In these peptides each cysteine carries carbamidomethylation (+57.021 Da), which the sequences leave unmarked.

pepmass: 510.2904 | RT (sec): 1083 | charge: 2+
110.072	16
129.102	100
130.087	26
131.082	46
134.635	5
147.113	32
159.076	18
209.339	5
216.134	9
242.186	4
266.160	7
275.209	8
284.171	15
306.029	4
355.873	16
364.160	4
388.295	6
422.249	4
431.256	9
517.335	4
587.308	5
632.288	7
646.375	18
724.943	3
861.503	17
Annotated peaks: [(147.113, "y1+ +K"), (275.209, "y2+ +K"), (388.295, "y3+ +L"), (517.335, "y4+ +E"), (646.375, "y5+ +E"), (861.503, "y7+ +SK"), (431.256, "y7++"), (159.076, "b2+ +SA"), (632.288, "b6+"), (129.102, "y1-H2O+"), (130.087, "y1-NH3+"), (422.249, "y7-H2O++"), (131.082, "a2+"), (216.134, "int. SK"), (242.186, "int. LK")]
Putative IDs:
#1 SASKEELKK	0.99
Modified residues: none
Elemental formula: C43H78N12O16
Theoretical neutral mass: 1018.5659 Da
Share of listed intensity explained: 79%
Cleavages seen: 6 of 8
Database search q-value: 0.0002
Protein: Myosin light chain kinase, smooth muscle (MYLK, Q15746)
Protein positions: 1061-1069
Protein's organism: Homo sapiens
Order taken from the database: S1-A2, S3-K4

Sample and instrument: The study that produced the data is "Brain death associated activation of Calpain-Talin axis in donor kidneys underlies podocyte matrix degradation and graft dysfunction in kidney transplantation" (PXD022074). Species: Homo sapiens. Experimental condition: run type: fraction series; material: kidney cortex biopsy, pooled; fraction: gel slice 08. The protease used was trypsin. The data come from Q Exactive HF.